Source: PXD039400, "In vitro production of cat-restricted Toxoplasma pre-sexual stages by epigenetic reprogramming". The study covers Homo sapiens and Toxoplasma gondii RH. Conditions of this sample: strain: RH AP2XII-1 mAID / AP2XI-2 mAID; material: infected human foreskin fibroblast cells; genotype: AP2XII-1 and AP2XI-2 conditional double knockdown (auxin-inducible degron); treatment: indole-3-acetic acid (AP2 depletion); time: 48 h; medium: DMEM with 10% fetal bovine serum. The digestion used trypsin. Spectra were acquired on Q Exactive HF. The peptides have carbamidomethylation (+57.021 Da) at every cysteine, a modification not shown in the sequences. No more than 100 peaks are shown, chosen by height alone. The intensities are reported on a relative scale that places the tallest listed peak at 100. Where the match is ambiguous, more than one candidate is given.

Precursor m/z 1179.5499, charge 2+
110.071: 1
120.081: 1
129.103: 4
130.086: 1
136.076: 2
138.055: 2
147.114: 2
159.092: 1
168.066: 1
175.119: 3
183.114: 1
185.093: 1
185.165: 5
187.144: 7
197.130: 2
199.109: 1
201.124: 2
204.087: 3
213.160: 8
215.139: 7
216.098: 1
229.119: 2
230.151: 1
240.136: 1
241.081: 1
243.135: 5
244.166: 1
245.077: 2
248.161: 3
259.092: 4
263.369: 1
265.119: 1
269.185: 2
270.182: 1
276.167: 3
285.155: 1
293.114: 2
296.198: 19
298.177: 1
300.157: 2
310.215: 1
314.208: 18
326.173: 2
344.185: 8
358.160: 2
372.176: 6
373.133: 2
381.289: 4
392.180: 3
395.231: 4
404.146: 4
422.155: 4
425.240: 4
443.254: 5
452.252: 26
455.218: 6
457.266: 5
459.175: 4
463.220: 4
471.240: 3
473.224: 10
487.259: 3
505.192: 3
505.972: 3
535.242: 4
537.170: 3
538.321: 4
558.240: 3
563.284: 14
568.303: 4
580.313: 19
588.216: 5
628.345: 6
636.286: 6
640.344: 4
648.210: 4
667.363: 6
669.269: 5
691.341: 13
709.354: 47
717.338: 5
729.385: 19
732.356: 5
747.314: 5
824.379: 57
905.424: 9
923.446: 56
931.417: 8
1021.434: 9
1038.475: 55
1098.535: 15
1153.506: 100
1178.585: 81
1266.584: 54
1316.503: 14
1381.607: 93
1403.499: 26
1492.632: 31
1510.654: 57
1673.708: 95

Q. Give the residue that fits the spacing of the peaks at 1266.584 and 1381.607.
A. The match is aspartate (D): gap 115.023, residue mass 115.027.

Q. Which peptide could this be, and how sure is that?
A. {"LVTLEEYEDLDDVDEQGFTK": "very likely, 95%"}

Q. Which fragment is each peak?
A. y10 (1153.506) | y14 (1673.708) | y12 (1381.607) | y7 (824.379) | y13 (1510.654) | y8 (923.446) | y9 (1038.475) | y11 (1266.584) | y6 (709.354) | y13-H2O (1492.632) | y4 (452.252) | b3-H2O (296.198) | y5 (580.313) | b3 (314.208) | y5-NH3 (563.284) | y6-H2O (691.341) | int TLEE (473.224) | y9-NH3 (1021.434) | int TLE (344.185) | b2 (213.160) | int TL (215.139) | int TL-CO (187.144) | int LEE (372.176) | b6-H2O (667.363) | y13-NH3²⁺ (747.314) | int VTLE (443.254) | int LE (243.135) | a2 (185.165) | b5-H2O (538.321) | int DLDD (459.175) | int EE (259.092) | int EEY-H2O (404.146) | y1-H2O (129.103) | int LEEY (535.242) | int EEY (422.155) | y3 (395.231) | y2 (248.161) | int EY (293.114) | int EDL (358.160) | int VT (201.124) | int TLE-H2O (326.173) | int ED (245.077) | int DEQ (373.133) | y1 (147.114) | int DL (229.119) | imm(Y) (136.076) | int TL-H2O (197.130) | int EY-CO (265.119) | int EE-H2O (241.081) | imm(F) (120.081) | y2-H2O (230.151) | int VT-H2O (183.114) | y1-NH3 (130.086)

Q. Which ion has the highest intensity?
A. That's y10 at m/z 1153.506, in other words the last 10 residues (DDVDEQGFTK), charge 1+.

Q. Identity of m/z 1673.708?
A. The signal at m/z 1673.708 corresponds to y14, namely the last 14 residues (YEDLDDVDEQGFTK), charge 1+.

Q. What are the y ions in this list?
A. y1, y2, y3, y4, y5, y6, y7, y8, y9, y10, y11, y12, y13 and y14.